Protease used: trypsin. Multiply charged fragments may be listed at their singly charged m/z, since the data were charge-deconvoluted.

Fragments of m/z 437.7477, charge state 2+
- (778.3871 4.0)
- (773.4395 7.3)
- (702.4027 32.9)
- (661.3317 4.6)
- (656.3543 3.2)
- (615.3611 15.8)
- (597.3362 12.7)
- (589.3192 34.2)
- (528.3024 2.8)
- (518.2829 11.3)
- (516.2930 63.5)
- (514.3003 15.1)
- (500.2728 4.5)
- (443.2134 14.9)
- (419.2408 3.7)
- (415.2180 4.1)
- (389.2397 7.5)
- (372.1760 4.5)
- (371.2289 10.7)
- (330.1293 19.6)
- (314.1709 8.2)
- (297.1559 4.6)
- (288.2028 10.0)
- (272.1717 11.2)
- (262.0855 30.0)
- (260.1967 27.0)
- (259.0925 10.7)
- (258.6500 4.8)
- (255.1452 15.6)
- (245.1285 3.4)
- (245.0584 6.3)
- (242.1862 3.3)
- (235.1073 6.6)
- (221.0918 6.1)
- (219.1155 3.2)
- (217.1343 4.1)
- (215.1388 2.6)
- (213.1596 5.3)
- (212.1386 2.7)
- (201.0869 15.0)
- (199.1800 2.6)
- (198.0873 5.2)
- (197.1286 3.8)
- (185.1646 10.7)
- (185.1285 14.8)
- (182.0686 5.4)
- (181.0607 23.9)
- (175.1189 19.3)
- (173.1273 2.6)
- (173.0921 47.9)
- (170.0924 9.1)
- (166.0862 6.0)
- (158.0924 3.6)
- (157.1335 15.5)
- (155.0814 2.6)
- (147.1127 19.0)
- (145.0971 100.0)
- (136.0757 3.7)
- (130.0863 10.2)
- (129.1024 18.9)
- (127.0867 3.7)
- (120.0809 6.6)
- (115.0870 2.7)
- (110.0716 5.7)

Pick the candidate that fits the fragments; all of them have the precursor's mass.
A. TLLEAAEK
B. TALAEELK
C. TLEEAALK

B, i.e. TALAEELK. Matched ions (b and y): 4 for A, 8 for B and 4 for C.

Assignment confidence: confident
Assigned peaks: {"129.1024": "y1-H2O+", "130.0863": "y1-NH3+", "145.0971": "a2+", "147.1127": "y1+", "155.0814": "b2-H2O+", "173.0921": "b2+", "242.1862": "y2-H2O+", "260.1967": "y2+", "314.1709": "internal-LAE", "330.1293": "internal-AEE", "371.2289": "y3-H2O+", "372.1760": "internal-EEL", "389.2397": "y3+", "443.2134": "internal-LAEE", "500.2728": "y4-H2O+", "518.2829": "y4+", "589.3192": "y5+", "702.4027": "y6+", "773.4395": "y7+"}